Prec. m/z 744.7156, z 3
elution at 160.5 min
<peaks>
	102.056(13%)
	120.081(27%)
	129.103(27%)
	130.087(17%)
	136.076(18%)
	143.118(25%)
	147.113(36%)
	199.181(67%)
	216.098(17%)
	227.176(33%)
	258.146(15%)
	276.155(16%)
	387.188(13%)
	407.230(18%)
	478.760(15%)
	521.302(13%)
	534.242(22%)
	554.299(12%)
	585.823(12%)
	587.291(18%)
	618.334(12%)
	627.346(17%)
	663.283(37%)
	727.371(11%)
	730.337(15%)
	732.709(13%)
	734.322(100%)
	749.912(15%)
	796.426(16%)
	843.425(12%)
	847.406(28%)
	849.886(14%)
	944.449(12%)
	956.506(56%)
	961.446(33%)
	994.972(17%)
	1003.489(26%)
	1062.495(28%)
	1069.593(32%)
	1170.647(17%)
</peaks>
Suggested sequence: LLEERISDLTTNLAEEEEK (confidence 0.99)
Modified residues: none; Molecular formula: C94H158N24O38; Backbone bonds with an ion: 11 of 18; Order taken from the database: E3-D8
Fragment matches: 102.056 Imm-E, 129.103 y1-H2O, 130.087 y1-NH3, 147.113 y1, 199.181 a2, 216.098 internal TN, 227.176 b2, 258.146 y2-H2O, 276.155 y2, 387.188 y3-H2O, 478.760 b8²⁺, 534.242 y4, 585.823 b10²⁺, 627.346 b11-H2O²⁺, 663.283 y5, 734.322 y6, 749.912 b13²⁺, 847.406 y7, 956.506 b8, 961.446 y8, 994.972 y17-NH3²⁺, 1003.489 y17²⁺, 1062.495 y9, 1069.593 b9, 1170.647 b10

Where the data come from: This one is from Homo sapiens. Sample conditions: material: colorectal tissue, microdissected cells (FFPE); clinical group: adenoma. enzyme=trypsin. Fragmentation = HCD.